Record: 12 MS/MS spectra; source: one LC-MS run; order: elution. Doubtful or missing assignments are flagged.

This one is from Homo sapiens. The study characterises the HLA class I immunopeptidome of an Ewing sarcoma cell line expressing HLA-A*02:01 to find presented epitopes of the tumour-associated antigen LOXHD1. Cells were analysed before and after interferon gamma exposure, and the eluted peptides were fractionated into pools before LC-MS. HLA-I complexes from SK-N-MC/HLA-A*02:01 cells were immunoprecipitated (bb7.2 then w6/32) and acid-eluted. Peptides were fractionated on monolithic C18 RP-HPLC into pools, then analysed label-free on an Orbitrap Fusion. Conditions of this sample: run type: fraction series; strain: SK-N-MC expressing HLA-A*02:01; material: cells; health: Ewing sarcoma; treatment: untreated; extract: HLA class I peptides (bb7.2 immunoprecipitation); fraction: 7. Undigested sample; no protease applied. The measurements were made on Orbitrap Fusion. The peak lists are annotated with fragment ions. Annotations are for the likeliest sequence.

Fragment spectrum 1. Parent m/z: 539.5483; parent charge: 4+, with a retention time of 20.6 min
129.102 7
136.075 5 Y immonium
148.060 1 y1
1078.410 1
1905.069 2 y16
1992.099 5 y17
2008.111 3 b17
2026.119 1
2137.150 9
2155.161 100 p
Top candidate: YSKKDKNTDTLSKKELKE
Conf.: toss-up

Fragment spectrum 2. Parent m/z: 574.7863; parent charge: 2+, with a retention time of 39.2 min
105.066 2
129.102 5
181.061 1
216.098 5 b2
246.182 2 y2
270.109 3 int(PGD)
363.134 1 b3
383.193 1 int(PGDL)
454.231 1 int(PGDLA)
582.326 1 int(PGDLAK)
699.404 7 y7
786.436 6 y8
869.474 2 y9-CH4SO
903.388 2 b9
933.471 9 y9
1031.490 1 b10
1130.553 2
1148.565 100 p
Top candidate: SQM[Oxidation]SPGDLAKV
Conf.: near certain
Mods: oxidation on M3; Molecular formula: C47H81N13O18S; Intensity explained: 93%; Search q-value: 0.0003

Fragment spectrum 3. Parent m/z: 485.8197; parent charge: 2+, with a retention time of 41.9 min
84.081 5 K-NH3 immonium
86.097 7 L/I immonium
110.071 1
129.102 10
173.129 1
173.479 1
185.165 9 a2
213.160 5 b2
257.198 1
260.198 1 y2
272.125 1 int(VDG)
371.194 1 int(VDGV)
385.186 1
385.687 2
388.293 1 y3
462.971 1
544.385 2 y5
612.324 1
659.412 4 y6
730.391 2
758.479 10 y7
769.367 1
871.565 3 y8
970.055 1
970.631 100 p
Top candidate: VLVDGVKKL
Conf.: near certain
Mods: none; Molecular formula: C45H83N11O12; Intensity explained: 86%; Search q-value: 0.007

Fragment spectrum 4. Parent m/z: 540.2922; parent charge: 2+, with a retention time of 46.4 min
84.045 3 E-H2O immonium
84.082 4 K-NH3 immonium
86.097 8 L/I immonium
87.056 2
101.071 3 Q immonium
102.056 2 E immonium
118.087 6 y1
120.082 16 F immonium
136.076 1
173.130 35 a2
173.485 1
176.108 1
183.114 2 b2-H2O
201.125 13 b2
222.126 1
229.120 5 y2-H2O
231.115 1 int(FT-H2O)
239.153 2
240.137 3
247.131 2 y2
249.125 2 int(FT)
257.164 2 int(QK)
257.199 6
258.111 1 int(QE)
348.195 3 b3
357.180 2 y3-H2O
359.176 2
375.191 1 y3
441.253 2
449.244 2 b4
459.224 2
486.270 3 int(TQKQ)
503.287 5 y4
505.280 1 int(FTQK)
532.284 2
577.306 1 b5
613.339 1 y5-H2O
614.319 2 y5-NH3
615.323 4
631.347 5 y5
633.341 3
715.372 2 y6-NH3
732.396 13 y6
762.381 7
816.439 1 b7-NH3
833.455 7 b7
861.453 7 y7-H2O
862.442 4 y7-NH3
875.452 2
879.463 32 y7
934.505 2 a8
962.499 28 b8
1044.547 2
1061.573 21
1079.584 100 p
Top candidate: SLFTQKQEV
Conf.: near certain
Mods: none; Molecular formula: C48H78N12O16; Intensity explained: 83%; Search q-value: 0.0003

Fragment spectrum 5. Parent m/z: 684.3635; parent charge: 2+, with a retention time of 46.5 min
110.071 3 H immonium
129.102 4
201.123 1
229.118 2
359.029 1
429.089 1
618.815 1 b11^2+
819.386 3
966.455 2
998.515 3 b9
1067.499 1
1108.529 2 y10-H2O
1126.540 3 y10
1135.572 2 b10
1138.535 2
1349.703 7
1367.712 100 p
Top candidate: KIGEVDVEQHTL
Conf.: very likely
Mods: none; Molecular formula: C59H98N16O21; Intensity explained: 82%; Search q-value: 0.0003

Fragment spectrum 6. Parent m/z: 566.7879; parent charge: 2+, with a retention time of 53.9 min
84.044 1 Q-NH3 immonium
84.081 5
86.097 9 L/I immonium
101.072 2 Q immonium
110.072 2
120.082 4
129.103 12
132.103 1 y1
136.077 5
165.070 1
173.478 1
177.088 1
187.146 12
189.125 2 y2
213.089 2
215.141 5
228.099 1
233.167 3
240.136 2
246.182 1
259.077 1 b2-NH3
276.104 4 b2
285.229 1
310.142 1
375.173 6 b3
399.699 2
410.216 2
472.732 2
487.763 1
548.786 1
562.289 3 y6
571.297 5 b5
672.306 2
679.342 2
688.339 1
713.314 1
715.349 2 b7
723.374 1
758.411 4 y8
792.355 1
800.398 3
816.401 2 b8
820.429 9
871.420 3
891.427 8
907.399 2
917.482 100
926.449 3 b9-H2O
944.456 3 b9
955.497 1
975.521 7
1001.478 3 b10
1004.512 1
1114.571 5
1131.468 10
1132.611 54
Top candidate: M[Oxidation]QVPVSGTQGL
Conf.: very likely
Mods: oxidation on M1; Molecular formula: C47H81N13O17S; Intensity explained: 16%; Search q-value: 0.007

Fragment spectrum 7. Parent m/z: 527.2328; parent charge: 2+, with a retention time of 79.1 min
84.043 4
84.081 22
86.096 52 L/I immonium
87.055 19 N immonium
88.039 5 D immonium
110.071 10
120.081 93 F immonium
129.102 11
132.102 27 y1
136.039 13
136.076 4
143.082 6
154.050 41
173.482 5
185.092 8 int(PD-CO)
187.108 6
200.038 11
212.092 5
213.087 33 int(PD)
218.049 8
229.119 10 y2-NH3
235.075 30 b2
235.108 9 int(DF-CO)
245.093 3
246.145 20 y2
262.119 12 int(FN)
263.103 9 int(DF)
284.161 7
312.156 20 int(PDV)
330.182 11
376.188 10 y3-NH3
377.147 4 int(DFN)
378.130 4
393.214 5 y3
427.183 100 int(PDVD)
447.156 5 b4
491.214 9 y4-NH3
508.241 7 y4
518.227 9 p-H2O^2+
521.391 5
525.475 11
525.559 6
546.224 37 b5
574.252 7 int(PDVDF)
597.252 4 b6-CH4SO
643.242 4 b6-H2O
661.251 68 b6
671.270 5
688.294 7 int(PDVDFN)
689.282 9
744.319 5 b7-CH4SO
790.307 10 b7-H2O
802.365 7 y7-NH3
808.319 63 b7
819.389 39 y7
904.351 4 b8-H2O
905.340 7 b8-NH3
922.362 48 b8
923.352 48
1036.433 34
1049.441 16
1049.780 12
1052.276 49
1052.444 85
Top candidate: SM[Oxidation]PDVDFNL
Conf.: near certain
Mods: oxidation on M2; Molecular formula: C45H68N10O17S; Intensity explained: 64%; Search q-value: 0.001

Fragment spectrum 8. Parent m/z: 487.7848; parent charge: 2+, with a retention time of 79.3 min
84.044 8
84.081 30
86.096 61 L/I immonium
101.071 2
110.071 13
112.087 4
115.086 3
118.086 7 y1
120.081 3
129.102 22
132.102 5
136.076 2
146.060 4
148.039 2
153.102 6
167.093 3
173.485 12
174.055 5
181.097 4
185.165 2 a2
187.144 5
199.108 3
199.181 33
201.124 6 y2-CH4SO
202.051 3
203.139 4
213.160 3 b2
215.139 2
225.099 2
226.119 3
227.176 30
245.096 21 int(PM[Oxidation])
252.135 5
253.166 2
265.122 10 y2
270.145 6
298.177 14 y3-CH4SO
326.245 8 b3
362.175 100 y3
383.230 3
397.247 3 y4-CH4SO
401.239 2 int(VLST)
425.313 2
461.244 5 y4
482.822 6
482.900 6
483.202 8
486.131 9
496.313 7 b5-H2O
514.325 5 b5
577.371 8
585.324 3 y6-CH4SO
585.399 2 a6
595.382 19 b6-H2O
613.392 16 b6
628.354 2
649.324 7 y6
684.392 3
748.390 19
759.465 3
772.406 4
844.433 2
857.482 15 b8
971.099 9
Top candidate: LVLSTVPM[Oxidation]V
Conf.: toss-up
Could also be: LVLSVTPM[Oxidation]V - long shot
These differ by one swap of neighbours.

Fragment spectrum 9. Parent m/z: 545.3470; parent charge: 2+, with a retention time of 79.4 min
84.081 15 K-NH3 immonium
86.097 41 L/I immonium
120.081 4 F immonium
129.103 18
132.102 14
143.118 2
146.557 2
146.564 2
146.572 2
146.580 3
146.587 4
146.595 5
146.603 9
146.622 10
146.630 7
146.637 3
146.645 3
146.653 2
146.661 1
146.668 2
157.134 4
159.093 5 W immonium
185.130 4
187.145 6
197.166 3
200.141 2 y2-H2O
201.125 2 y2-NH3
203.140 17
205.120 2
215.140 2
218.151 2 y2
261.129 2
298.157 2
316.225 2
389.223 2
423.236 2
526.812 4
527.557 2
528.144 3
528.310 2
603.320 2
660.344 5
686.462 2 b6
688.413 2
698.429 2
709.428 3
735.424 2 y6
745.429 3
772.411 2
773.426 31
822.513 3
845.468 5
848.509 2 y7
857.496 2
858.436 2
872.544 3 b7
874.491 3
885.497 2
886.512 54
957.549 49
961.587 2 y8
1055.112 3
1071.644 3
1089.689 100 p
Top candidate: KLIALFWKA
Conf.: very likely
Mods: none; Molecular formula: C56H88N12O10; Intensity explained: 36%; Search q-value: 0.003

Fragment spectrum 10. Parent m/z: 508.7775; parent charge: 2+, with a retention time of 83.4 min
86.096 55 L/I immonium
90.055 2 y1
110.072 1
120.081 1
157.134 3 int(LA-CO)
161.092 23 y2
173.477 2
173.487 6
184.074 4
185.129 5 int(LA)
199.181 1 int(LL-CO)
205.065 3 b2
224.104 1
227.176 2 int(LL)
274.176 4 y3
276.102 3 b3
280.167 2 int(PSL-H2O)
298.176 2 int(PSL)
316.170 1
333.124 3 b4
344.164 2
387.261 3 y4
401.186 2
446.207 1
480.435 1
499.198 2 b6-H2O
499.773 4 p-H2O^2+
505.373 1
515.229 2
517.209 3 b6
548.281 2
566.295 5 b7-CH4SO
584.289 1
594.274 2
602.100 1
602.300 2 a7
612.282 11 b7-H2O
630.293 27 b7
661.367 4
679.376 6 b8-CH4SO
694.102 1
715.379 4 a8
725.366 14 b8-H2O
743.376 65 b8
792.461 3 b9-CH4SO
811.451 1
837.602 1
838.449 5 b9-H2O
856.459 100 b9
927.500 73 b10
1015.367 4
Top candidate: M[Oxidation]GAGPSLLLAA
Conf.: near certain
Mods: oxidation on M1; Molecular formula: C44H77N11O14S; Intensity explained: 91%; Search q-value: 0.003

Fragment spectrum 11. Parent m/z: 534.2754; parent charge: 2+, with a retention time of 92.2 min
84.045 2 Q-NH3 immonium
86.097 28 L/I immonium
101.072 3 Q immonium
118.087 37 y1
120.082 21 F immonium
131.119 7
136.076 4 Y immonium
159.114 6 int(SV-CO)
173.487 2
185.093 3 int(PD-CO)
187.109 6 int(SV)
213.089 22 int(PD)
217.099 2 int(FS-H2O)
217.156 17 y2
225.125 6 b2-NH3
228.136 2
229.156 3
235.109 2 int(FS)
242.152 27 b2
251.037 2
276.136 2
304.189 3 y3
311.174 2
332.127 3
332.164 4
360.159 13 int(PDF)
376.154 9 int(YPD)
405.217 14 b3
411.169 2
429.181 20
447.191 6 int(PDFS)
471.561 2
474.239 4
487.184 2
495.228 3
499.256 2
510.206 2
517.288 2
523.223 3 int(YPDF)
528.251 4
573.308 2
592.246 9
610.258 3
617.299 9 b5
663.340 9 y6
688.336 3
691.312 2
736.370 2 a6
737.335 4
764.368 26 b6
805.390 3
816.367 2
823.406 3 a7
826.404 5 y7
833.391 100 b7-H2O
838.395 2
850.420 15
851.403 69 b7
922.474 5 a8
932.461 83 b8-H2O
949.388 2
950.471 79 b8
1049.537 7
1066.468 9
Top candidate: LQYPDFSVV
Conf.: near certain
Mods: none; Molecular formula: C51H74N10O15; Intensity explained: 83%; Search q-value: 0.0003

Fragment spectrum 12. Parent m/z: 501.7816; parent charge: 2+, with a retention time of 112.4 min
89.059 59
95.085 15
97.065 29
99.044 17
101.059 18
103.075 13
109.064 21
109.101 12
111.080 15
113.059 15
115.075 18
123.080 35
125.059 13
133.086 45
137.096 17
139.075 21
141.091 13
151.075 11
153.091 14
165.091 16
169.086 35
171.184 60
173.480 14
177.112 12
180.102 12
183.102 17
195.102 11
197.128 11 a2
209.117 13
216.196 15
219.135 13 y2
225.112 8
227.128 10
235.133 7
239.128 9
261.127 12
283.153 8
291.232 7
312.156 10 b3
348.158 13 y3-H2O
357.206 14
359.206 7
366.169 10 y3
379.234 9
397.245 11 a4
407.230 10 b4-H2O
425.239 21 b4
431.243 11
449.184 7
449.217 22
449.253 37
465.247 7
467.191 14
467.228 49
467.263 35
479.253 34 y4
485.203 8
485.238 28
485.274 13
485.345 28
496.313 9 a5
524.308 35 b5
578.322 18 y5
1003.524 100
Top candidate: [Gln->pyro-Glu]-QLSLVLM[Oxidation]SL
Conf.: very likely
Mods: cyclisation to pyroglutamate on the N-terminus and oxidation on M7; Molecular formula: C45H79N9O14S; Intensity explained: 16%; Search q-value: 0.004